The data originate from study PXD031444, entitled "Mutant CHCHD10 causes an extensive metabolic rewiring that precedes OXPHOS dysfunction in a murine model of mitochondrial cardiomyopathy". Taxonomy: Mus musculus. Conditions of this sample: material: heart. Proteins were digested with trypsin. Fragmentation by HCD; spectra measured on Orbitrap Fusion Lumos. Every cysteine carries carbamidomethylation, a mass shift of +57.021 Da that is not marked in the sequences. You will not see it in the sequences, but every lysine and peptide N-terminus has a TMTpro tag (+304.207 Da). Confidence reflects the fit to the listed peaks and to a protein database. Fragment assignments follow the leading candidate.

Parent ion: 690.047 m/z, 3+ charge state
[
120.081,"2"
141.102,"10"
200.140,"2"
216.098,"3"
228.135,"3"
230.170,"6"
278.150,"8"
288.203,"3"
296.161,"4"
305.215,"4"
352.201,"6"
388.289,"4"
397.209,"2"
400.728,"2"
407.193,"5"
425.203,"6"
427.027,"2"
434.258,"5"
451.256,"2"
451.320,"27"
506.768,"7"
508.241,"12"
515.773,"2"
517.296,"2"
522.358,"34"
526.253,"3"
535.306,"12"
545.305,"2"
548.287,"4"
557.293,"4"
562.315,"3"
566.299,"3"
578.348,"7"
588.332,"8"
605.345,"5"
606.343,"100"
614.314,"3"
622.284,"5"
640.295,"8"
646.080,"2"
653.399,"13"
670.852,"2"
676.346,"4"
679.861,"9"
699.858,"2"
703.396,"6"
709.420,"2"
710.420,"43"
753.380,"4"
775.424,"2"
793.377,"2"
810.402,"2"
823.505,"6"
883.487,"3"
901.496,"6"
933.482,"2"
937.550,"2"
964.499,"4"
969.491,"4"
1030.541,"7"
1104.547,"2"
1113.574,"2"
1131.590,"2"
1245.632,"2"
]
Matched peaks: y1 +K (451.320); y2 +A (522.358); y3 +M (653.399); y4 +G (710.420); y5 +L (823.505); y6 +N (937.550); b1 +E (434.258); b2 +T (535.306); b3 +A (606.343); b4 +P (703.396); b6 +PT (901.496); b7 +E (1030.541); b8 +T (1131.590); b9 +N (1245.632); b2-H2O (517.296); b3-H2O (588.332); b6-H2O (883.487); b8-H2O (1113.574); a3 (578.348); internal NL-CO (200.140); internal TN (216.098); internal NL (228.135); internal PPT-H2O (278.150); internal PPT (296.161); internal PPTE (425.203); internal PPTET (526.253); internal PPTETN (640.295); intact tag (305.215)
Ranked matches:
* ETAPPTETNLGMAK	99%
Modified residues: only the fixed ones; Molecular formula: C77[13C]14H152N18[15N]4O29S; Calculated monoisotopic mass: 2067.1167 Da; Bonds covered: 12 of 13; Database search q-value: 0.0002; Taxon: Mus musculus; Observed mass: 2067.119 Da; Order taken from the database: P5-T6